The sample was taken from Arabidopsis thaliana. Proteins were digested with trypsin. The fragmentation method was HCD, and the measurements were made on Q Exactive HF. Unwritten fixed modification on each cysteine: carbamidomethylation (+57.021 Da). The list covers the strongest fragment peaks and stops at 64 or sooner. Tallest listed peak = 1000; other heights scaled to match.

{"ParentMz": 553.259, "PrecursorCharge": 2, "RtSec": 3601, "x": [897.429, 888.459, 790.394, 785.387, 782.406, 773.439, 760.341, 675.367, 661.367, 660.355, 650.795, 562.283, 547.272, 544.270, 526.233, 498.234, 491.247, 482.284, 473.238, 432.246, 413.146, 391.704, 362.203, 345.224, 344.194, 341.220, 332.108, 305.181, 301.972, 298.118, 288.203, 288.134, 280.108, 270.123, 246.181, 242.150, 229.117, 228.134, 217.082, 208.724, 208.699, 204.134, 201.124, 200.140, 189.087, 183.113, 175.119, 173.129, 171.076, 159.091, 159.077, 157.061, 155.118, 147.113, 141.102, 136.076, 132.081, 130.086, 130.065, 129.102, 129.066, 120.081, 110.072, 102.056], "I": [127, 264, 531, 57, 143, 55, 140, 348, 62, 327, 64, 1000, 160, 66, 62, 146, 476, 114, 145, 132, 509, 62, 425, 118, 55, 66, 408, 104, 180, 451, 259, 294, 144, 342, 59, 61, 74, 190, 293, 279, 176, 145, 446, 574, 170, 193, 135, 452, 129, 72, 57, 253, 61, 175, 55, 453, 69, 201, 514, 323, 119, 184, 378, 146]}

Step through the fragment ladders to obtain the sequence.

At charge 2+, a precursor m/z of 553.259 gives a neutral mass of 1104.503 Da.

The y ladder begins at 19.018 (water plus a proton) and is read from the C-terminus:
y1 147.113: +128.095 = K
y2 204.134: +57.021 = G
y3 305.181: +101.047 = T
y4 362.203: +57.022 = G
y5 491.247: +129.044 = E
y6 562.283: +71.036 = A
y7 675.367: +113.084 = L/I
y8 790.394: +115.027 = D
From: last y ion; to: whole peptide (MH+); difference: 315.12 = a gap, perhaps E + W

Reading, N- to C-terminus: <315.12>DLAEGTGK (unresolved stretches are given as masses). Mass does not tell L from I, so L stands for either.

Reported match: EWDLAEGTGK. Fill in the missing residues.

- EW: calculated 315.122, observed 315.12
The whole peptide comes to 1104.509 Da, against 1104.503 measured.

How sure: confident
Fragment assignments: 147.113: y1, 204.134: y2, 305.181: y3, 362.203: y4, 491.247: y5, 562.283: y6, 675.367: y7, 790.394: y8, 129.102: y1-H2O, 130.086: y1-NH3, 344.194: y4-H2O, 473.238: y5-H2O, 544.270: y6-H2O, 298.118: b2-H2O, 413.146: b3-H2O, 526.233: b4-H2O, 102.056: a1, 288.134: a2, 159.091: imm(W)